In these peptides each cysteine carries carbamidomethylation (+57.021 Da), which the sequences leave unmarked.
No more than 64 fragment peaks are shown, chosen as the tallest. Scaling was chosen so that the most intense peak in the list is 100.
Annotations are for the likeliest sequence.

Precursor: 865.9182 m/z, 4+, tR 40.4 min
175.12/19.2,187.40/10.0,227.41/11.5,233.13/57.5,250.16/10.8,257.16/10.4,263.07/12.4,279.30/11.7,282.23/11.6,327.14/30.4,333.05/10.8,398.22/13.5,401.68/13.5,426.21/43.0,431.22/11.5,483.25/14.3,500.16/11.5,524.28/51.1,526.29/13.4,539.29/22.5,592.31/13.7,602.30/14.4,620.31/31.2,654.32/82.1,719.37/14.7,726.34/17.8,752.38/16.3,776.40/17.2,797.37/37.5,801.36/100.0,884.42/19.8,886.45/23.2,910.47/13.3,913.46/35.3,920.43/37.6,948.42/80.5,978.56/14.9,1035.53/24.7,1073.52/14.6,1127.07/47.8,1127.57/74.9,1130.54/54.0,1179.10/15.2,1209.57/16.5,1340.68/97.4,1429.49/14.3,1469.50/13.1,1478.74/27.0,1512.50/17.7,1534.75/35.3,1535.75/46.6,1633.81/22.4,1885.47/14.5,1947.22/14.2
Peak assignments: 175.12 = y(1)+, 524.28 = y(4)+, 726.34 = y(6)+, 797.37 = y(7)+, 1073.52 = y(9)+, 1130.54 = y(10)+, 1340.68 = y(12)+, 1534.75 = y(14)+, 1127.07 = y(22)++, 327.14 = b(2)+, 426.21 = b(3)+, 539.29 = b(4)+, 654.32 = b(5)+, 801.36 = b(6)+, 948.42 = b(7)+, 884.42 = b(7)-CH4SO+, 398.22 = a(3)+, 920.43 = a(7)+, 263.07 = internal DM(+15.99), 483.25 = internal PSGAGL, 1127.57 = y(22)++ isotope, 1535.75 = y(14)+ isotope
First choice: (+26.02)-HYVLDM(+15.99)FPYPSGAGLHVGHPLGYIASDVYSR
Certainty: 85%
Other candidates: n/a
Mass error: -7.9 ppm | Cleavages seen: 15 of 30 | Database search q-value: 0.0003 | Protein match: Leucine--tRNA ligase (leuS, A5FMG2) | Species: Flavobacterium johnsoniae | Precursor neutral mass: 3459.644 Da | Residues whose order the peaks leave open: H1-Y2, P8-Y9, P10-V17, G18-H19, P20-L21, Y23-I24, S26-D27, V28-S30

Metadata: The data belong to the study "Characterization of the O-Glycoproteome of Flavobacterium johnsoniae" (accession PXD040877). The biological source of the sample is Flavobacterium johnsoniae UW101. Recorded for this sample: strain: UW101; material: soluble fraction; extract: SDS-PAGE gel bands, trypsin digest. Protease: trypsin. Recorded on Orbitrap Fusion Lumos.